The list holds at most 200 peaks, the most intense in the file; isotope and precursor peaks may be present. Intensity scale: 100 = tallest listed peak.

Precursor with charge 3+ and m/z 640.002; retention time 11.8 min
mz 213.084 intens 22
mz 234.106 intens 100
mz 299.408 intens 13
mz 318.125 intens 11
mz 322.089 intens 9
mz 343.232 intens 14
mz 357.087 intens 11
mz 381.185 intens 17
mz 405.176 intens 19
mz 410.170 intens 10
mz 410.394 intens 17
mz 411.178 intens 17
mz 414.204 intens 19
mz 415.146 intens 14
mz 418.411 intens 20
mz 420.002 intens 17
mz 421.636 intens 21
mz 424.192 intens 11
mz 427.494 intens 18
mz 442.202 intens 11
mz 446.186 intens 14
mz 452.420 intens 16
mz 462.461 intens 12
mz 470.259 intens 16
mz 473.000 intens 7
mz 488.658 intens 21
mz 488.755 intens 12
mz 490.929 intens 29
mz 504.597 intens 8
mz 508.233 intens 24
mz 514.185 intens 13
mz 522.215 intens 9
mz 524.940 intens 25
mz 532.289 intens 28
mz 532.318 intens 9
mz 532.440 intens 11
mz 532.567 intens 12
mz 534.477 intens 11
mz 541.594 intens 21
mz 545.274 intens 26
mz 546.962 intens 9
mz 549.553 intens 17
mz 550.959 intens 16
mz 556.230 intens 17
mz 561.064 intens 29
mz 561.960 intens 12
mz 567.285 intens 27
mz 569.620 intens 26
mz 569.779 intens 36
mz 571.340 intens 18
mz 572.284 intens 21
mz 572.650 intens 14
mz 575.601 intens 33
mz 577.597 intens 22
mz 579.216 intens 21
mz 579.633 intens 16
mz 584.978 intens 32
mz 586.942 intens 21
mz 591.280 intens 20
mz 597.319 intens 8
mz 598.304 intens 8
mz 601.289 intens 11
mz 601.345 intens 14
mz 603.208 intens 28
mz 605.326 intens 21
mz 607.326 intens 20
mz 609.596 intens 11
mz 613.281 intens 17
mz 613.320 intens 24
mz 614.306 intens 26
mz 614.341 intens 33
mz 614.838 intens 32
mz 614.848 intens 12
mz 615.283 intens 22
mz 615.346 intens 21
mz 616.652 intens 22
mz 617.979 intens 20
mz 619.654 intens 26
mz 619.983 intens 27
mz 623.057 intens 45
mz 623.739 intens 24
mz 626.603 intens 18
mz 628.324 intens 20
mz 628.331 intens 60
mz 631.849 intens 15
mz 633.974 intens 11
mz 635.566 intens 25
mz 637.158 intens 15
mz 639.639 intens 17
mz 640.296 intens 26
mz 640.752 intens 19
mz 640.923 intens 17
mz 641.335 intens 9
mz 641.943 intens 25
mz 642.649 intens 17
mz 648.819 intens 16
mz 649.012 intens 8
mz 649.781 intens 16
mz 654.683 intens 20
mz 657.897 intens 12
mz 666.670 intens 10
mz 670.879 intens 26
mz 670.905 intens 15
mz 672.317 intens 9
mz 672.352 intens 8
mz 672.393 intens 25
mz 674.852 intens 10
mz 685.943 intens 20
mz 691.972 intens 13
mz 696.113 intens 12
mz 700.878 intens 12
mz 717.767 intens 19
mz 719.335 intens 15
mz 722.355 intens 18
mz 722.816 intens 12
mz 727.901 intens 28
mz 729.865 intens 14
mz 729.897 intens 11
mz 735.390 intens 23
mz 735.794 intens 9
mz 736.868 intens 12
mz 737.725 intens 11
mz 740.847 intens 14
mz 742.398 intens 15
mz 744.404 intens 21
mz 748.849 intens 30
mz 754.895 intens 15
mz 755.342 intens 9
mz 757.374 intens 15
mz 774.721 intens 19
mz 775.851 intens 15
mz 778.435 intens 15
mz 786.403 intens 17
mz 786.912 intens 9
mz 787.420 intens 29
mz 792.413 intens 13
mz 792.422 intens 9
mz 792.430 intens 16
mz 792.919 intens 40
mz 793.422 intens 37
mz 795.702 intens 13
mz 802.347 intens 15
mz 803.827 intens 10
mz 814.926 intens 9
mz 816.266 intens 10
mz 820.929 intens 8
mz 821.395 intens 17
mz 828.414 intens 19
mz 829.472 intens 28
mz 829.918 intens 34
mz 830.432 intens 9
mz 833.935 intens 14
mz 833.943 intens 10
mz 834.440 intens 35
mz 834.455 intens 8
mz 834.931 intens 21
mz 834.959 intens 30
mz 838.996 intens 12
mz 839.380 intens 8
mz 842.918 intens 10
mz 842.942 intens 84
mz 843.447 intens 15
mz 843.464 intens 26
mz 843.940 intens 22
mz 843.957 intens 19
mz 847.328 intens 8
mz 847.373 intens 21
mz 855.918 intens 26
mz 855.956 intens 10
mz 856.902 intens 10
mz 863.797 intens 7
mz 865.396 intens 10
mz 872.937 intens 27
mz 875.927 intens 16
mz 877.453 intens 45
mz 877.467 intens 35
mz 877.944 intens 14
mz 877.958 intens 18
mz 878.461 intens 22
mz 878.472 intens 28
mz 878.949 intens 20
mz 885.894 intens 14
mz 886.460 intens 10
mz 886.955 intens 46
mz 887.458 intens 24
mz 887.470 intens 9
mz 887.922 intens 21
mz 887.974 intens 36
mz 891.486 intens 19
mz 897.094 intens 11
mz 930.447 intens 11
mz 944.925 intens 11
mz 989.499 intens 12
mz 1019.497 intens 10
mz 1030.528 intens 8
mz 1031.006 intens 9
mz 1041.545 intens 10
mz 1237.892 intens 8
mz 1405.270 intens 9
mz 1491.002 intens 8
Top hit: IKTVETRDGQVINETSQ
Estimated confidence: fairly confident
Molecular formula: C79H136N24O31
Calculated mass: 1916.9803 Da
Cleavages seen: 9 of 16
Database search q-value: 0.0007
Protein: Vimentin (Vim, P20152)
Protein positions: 444-460
Measured neutral mass: 1916.984 Da
Order not shown by the fragments: I1-T3, V4-E5, R7-V11
Peak identities:
mz,ion
234.106,y2
343.232,b3
571.340,b5
672.393,b6
614.341,b11(2+)
670.879,b12(2+)
727.901,b13(2+)
792.430,b14(2+)
842.942,b15(2+)
886.460,b16(2+)
318.125,y3-NH3
446.186,y4-H2O
615.283,y11-NH3(2+)
829.918,y15-H2O(2+)
605.326,b11-H2O(2+)
833.943,b15-H2O(2+)
834.440,b15-NH3(2+)
877.453,b16-H2O(2+)
877.944,b16-NH3(2+)
614.838,b11(2+) iso1
614.848,b11(2+) iso1
843.447,b15(2+) iso1
877.958,b16-H2O(2+) iso1
878.461,b16-H2O(2+) iso2

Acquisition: Source organism: Mus musculus. Conditions of this sample: material: kidney; extract: endogenous peptide extract. Take into account that no protease digestion was applied to these peptides. What were the spectra measured on? timsTOF HT.